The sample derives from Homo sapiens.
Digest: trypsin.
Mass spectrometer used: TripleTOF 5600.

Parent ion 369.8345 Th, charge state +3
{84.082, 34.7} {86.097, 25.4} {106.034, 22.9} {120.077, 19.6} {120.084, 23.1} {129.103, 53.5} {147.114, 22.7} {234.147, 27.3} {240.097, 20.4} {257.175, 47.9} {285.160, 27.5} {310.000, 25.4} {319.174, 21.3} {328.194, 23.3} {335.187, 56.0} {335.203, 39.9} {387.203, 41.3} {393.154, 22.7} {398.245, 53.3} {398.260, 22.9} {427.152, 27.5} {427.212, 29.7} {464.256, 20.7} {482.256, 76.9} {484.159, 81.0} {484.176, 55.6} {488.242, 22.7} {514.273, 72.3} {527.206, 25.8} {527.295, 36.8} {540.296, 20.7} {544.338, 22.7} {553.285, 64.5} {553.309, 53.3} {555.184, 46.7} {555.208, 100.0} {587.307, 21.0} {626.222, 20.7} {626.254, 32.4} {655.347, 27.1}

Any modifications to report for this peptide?
Yes, specifically carbamidomethylation on C3.

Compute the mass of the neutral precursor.
1106.482 Da, where the mass equals 3 times (m/z − 1.00728).

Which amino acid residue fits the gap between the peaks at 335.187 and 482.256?
Gap 147.069: phenylalanine (F), residue mass 147.068.

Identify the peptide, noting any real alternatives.
HEC[Carbamidomethyl]GAAFTSK
Confidence in the match: 98%

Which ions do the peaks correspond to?
84.082: immonium K-17 | 129.103: y1-18 | 147.114: y1 | 234.147: y2 | 335.187: y3 | 464.256: y4-18 | 482.256: y4 | 484.159: b4 | 527.206: a5 | 555.208: b5

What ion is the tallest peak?
You are looking at b5 at m/z 555.208, which corresponds to the first 5 residues (HECGA), charge 1+.

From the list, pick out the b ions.
b4 and b5.

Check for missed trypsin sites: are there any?
Zero missed sites.